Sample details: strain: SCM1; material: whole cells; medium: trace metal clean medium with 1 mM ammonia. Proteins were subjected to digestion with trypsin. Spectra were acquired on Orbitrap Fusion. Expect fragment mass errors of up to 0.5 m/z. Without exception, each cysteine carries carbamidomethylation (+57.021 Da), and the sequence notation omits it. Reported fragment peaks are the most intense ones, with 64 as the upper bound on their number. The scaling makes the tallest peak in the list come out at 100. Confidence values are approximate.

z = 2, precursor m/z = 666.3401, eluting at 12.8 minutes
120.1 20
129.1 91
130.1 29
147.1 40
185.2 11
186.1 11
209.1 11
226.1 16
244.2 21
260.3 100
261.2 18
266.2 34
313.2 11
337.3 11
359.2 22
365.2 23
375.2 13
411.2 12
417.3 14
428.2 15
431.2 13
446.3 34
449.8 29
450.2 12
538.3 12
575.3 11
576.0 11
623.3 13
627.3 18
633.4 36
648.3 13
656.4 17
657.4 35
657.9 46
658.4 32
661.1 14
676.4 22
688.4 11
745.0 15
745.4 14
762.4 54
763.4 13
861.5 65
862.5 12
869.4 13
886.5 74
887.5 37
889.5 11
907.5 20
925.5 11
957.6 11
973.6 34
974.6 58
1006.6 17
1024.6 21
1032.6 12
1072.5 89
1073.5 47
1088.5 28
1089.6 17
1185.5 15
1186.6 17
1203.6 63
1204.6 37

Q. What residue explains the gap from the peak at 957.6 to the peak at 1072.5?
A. The distance between the peaks is 114.9, which fits the residue mass of aspartate (D), 115.0.

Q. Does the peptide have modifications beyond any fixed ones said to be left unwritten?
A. Nope.

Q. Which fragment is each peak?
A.
- 147.1: y1
- 260.3: y2
- 375.2: y3
- 575.3: y5
- 676.4: y6
- 886.5: y8
- 973.6: y9
- 1088.5: y10
- 1203.6: y11
- 244.2: b2
- 359.2: b3
- 656.4: b6
- 957.6: b9
- 1072.5: b10
- 1185.5: b11
- 129.1: y1-H2O
- 1186.6: y11-NH3
- 226.1: b2-H2O
- 428.2: b4-H2O
- 869.4: b8-NH3
- 446.3: y4 or b4
- 657.4: precursor-H2O++
- 887.5: y8 M+1
- 1073.5: b10 M+1
- 1089.6: y10 M+1
- 1204.6: y11 M+1

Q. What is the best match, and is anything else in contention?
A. KDDSPITEADLK
Confidence in the match: 99%

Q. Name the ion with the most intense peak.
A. The ion observed at m/z 260.3 is y2. It represents the last 2 residues (LK), charge 1+.

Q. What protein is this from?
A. Inositol monophosphatase (Nmar_0024, A9A515), residues 41 to 52.

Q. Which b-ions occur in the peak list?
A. b2, b3, b6, b9, b10 and b11.

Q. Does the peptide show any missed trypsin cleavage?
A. 1: after K1.